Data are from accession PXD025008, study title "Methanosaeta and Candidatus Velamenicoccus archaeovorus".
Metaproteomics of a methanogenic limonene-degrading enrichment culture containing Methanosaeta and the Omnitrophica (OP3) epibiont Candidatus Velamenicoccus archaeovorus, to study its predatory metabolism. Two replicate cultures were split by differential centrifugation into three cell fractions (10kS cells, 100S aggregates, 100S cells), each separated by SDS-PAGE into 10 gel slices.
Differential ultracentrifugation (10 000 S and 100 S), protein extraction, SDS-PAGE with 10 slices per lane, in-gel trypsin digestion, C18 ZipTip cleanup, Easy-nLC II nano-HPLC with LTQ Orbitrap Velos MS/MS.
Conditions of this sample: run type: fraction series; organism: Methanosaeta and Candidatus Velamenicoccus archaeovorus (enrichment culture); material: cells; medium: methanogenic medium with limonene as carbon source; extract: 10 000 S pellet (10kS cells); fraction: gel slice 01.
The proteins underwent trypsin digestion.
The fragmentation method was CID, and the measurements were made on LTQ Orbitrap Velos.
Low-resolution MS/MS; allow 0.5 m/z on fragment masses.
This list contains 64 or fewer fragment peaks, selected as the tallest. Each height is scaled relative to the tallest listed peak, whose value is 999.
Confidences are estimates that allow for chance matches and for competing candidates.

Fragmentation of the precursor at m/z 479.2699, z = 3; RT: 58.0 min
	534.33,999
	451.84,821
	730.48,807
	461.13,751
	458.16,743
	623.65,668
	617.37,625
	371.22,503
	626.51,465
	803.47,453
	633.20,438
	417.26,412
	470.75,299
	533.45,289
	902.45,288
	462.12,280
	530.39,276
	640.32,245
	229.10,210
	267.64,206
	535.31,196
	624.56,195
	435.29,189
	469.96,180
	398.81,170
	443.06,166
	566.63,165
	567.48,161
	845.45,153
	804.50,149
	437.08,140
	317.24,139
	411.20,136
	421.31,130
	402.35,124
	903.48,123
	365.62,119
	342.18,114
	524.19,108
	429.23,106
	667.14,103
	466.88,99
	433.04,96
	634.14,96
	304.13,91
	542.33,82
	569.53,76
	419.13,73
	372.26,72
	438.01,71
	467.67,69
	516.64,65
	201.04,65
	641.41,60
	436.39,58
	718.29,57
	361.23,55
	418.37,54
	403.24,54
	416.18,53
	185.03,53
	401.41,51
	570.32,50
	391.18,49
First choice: ALLEAAAYVYPVR (prob. 0.99)
Modified residues: none
Elemental formula: C68H106N16O18
Precursor mass error: +0.5 ppm
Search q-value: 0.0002
Precursor neutral mass: 1434.788 Da
Order taken from the database: A1-L2, L3-A5, P11-R13
Peak assignments:
m/z 371.22: y3
m/z 534.33: y4
m/z 267.64: y4^2+
m/z 633.20: y5
m/z 317.24: y5^2+
m/z 398.81: y6^2+
m/z 469.96: y8^2+
m/z 626.51: y11^2+
m/z 185.03: b2
m/z 640.32: b7
m/z 803.47: b8
m/z 402.35: b8^2+
m/z 902.45: b9
m/z 451.84: b9^2+
m/z 533.45: b10^2+
m/z 372.26: y3 isotope
m/z 535.31: y4 isotope
m/z 634.14: y5 isotope
m/z 641.41: b7 isotope
m/z 804.50: b8 isotope
m/z 903.48: b9 isotope